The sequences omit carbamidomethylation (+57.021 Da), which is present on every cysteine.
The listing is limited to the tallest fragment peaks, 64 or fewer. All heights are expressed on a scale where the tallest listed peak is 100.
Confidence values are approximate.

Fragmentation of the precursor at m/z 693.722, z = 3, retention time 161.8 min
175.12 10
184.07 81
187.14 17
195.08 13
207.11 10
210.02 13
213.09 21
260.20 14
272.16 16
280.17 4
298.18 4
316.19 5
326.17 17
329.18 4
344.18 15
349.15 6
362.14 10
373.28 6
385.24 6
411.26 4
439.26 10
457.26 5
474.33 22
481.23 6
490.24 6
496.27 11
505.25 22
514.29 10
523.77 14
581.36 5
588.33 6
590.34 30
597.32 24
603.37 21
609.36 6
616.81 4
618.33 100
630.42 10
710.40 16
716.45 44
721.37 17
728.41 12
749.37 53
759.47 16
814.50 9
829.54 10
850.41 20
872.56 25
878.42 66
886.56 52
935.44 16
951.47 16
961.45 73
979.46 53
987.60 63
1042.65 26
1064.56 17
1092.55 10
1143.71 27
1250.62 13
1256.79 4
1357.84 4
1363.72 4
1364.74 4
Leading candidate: RFSNLMETITGIIETLIK
Est. probability: 0.99
Elemental formula: C93H159N23O28S
Calculated mass: 2078.1446 Da
Explained intensity: 62%
Bonds covered: 13 of 17
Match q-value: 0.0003
Source protein: Apolipoprotein B-100 (apoba, A0A1S3SQ44)
Position in protein: 4170-4187
Precursor neutral mass: 2078.144 Da
Peak identities:
187.14,y3(2+)
260.20,y2
272.16,internal-ITG
298.18,internal-TIT-18
316.19,internal-TIT
326.17,internal-ETI-18
344.18,internal-ETI
349.15,internal-FSN
362.14,internal-MET
373.28,y3
385.24,internal-ITGI
457.26,internal-IIET
474.33,y4
481.23,b8-18(2+)
490.24,b8(2+)
505.25,b4
590.34,a5
603.37,y5
616.81,b11-18(2+)
618.33,b5
716.45,y6
749.37,b6
829.54,y7
878.42,b7
886.56,y8
951.47,a8
961.45,b8-18
979.46,b8
987.60,y9
1092.55,b9
1250.62,b11

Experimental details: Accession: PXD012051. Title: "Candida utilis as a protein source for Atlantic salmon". The sample was prepared from Salmo salar. Sample conditions: material: blood plasma. The proteins were cleaved with trypsin. Mass spectrometer: Q Exactive.